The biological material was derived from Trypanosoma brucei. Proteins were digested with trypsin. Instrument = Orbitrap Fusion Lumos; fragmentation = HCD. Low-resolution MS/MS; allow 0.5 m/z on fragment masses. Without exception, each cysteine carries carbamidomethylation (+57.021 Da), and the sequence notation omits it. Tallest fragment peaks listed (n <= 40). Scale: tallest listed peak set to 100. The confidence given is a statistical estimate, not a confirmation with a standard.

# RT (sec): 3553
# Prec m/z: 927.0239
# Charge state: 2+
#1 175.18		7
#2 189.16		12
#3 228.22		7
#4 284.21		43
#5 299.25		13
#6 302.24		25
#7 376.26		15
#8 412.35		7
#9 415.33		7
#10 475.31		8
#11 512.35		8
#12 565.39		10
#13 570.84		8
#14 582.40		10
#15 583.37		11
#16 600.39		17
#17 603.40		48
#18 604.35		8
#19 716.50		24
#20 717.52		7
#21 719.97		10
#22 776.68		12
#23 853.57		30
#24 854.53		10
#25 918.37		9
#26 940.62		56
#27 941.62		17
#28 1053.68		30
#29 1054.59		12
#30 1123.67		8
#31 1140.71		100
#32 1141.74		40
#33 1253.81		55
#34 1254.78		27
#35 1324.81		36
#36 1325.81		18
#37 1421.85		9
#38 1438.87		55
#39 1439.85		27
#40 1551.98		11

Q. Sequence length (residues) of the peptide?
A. Peptide length = 18 residues.

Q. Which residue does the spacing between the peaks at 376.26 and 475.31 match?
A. The residue matching the gap of 99.05 is valine (V), residue mass 99.07.

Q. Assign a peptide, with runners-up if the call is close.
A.
1. TSLLNALSLSHIGAVSNR - 99%

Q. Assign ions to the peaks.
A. 1140.71 [y11], 940.62 [y9], 1438.87 [y14], 1253.81 [y12], 603.40 [y6], 284.21 [b3-H2O], 1141.74 [y11 M+1], 1324.81 [y13], 853.57 [y8], 1053.68 [y10], 1439.85 [y14 M+1], 1254.78 [y12 M+1], 302.24 [b3], 716.50 [y7], 1325.81 [y13 M+1], 941.62 [y9 M+1], 600.39 [b6], 376.26 [y3], 776.68 [y15^2], 1054.59 [y10 M+1], 189.16 [b2], 583.37 [b6-NH3], 1551.98 [y15], 719.97 [y14^2], 854.53 [y8 M+1], 582.40 [b6-H2O], 1421.85 [y14-NH3], 918.37 [p-H2O^2], 512.35 [b5-NH3], 604.35 [y6 M+1], 475.31 [y4], 570.84 [y11^2], 1123.67 [y11-NH3], 175.18 [y1], 415.33 [b4], 717.52 [y7 M+1]

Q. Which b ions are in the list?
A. b2, b3, b4 and b6.